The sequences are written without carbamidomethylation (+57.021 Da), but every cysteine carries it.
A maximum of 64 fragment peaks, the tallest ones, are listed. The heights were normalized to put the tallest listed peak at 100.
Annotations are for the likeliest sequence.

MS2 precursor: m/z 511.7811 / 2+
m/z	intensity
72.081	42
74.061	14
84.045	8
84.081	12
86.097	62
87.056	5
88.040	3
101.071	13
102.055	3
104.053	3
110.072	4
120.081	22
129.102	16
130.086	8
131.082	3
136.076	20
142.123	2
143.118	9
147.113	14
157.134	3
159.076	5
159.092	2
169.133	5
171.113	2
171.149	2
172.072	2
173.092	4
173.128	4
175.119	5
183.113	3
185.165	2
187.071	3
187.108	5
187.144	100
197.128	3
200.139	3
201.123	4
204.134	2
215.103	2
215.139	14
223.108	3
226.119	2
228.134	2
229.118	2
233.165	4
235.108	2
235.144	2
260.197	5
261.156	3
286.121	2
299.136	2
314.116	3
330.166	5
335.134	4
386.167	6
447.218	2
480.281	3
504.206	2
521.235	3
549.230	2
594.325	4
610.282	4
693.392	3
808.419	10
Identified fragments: [(147.113, "y1"), (260.197, "y2"), (480.281, "y4"), (594.325, "y5"), (693.392, "y6"), (808.419, "y7"), (215.139, "b2"), (330.166, "b3"), (129.102, "y1-H2O"), (130.086, "y1-NH3"), (197.128, "b2-H2O"), (74.061, "a1"), (187.144, "a2"), (172.072, "internal NG"), (187.108, "internal DV-CO"), (201.123, "internal LD-CO"), (215.103, "internal DV"), (229.118, "internal LD"), (335.134, "internal NGY"), (386.167, "internal DVNG"), (72.081, "V immonium"), (84.081, "K-NH3 immonium"), (86.097, "L/I immonium"), (87.056, "N immonium"), (88.040, "D immonium"), (136.076, "Y immonium")]
Putative peptide: TLDVNGYLK - 99%
Precursor error: +3.2 ppm
Share of listed intensity explained: 71%
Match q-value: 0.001

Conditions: Proteins were proteolysed with trypsin. Recorded with HCD fragmentation (instrument: Q Exactive).